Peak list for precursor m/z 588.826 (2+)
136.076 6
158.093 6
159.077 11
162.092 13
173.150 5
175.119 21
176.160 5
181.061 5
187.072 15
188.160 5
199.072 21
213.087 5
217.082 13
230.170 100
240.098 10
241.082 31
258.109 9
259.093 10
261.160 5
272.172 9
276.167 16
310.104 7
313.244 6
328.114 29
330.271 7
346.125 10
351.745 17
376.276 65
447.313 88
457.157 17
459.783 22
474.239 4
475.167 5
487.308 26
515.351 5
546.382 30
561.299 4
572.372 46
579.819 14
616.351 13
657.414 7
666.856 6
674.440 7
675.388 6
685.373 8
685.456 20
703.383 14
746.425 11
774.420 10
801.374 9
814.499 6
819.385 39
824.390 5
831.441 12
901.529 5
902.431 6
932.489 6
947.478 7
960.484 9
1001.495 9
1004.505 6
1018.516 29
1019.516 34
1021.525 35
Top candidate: [Acetyl]-SESELGRK[TMT6plex], 98%
Modifications: acetylation on the N-terminus and a TMT 6/10/11-plex tag on K8 | Molecular formula: C46[13C]4H86N13[15N]O18 | Calculated mass: 1175.6349 Da | Share of listed intensity explained: 39% | Bonds covered: 4 of 7 | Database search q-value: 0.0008 | Protein's organism: Mus musculus | Precursor neutral mass: 1175.637 Da
What each peak is:
136.076 6 ?
158.093 6 ?
159.077 11 ?
162.092 13 ?
173.150 5 ?
175.119 21 ?
176.160 5 ?
181.061 5 ?
187.072 15 ?
188.160 5 ?
199.072 21 ?
213.087 5 ?
217.082 13 ?
230.170 100 intact tag
240.098 10 ?
241.082 31 b2-H2O
258.109 9 ?
259.093 10 b2
261.160 5 ?
272.172 9 ?
276.167 16 ?
310.104 7 ?
313.244 6 ?
328.114 29 b3-H2O
330.271 7 ?
346.125 10 b3
351.745 17 y4²⁺
376.276 65 y1
447.313 88 ?
457.157 17 b4-H2O
459.783 22 y6²⁺
474.239 4 ?
475.167 5 b4
487.308 26 ?
515.351 5 y2-NH3
546.382 30 ?
561.299 4 ?
572.372 46 y3-NH3
579.819 14 p-H2O²⁺
616.351 13 ?
657.414 7 ?
666.856 6 ?
674.440 7 ?
675.388 6 ?
685.373 8 ?
685.456 20 y4-NH3
703.383 14 ?
746.425 11 ?
774.420 10 ?
801.374 9 b7
814.499 6 y5-NH3
819.385 39 ?
824.390 5 ?
831.441 12 ?
901.529 5 y6-NH3
902.431 6 ?
932.489 6 ?
947.478 7 ?
960.484 9 ?
1001.495 9 ?
1004.505 6 ?
1018.516 29 ?
1019.516 34 ?
1021.525 35 ?

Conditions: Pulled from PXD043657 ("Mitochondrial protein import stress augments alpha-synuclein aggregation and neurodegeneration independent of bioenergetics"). Sample: Mus musculus. Recorded for this sample: material: spinal cord, Triton X-100 insoluble fraction; extract: 0.5% Triton X-100 insoluble fraction. The protease here was trypsin. Instrument | Orbitrap Fusion Lumos.